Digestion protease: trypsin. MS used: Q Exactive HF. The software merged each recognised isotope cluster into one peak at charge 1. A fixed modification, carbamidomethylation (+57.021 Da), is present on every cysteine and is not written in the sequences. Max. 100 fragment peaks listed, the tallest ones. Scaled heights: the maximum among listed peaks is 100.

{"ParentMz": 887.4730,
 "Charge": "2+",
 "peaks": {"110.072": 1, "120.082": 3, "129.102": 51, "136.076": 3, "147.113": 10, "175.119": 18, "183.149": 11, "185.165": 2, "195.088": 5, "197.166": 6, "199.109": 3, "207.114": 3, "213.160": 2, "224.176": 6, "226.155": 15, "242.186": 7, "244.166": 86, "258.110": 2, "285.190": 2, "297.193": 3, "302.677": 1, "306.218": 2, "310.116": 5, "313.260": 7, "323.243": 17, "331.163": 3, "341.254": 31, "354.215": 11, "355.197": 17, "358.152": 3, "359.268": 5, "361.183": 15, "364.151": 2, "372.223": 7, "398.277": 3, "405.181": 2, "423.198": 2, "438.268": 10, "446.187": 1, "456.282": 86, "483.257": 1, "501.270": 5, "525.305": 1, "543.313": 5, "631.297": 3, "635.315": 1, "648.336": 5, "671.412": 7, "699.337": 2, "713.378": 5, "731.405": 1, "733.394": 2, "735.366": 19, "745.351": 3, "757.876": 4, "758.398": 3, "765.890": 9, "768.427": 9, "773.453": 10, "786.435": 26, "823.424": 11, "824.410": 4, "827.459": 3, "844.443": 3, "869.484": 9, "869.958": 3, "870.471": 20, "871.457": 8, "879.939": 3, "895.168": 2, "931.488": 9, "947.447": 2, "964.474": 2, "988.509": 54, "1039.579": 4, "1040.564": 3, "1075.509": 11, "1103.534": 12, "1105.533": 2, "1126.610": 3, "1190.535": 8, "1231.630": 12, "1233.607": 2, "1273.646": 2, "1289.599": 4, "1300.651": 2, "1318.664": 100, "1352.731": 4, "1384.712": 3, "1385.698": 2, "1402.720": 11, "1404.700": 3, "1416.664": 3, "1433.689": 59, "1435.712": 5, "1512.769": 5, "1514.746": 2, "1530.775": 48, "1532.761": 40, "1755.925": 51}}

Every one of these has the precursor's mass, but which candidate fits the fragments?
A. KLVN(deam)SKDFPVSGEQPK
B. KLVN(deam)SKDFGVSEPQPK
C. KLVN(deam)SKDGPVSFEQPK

KLVN(deam)SKDGPVSFEQPK, choice C. Matched b and y fragment ions: 20 for A, 19 for B and 25 for C.

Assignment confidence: confident
Fragment matches: 147.113 = y1; 244.166 = y2; 372.223 = y3; 501.270 = y4; 648.336 = y5; 735.366 = y6; 931.488 = y8; 988.509 = y9; 1103.534 = y10; 1231.630 = y11; 1318.664 = y12; 1433.689 = y13; 1532.761 = y14; 823.424 = y15(2+); 242.186 = b2; 341.254 = b3; 456.282 = b4; 543.313 = b5; 671.412 = b6; 786.435 = b7; 1039.579 = b10; 1126.610 = b11; 1402.720 = b13; 1530.775 = b14; 765.890 = b14(2+); 129.102 = y1-18; 226.155 = y2-18; 354.215 = y3-18; 355.197 = y3-17; 483.257 = y4-18; 1300.651 = y12-18; 1416.664 = y13-17; 1514.746 = y14-18; 757.876 = y14-18(2+); 224.176 = b2-18; 323.243 = b3-18; 438.268 = b4-18; 525.305 = b5-18; 768.427 = b7-18; 1384.712 = b13-18; 1385.698 = b13-17; 1512.769 = b14-18; 313.260 = a3; 185.165 = int LV-28; 213.160 = int LV; 258.110 = int EQ; 331.163 = int N(deam)SK; 364.151 = int SFE; 446.187 = int N(deam)SKD; 120.082 = F immonium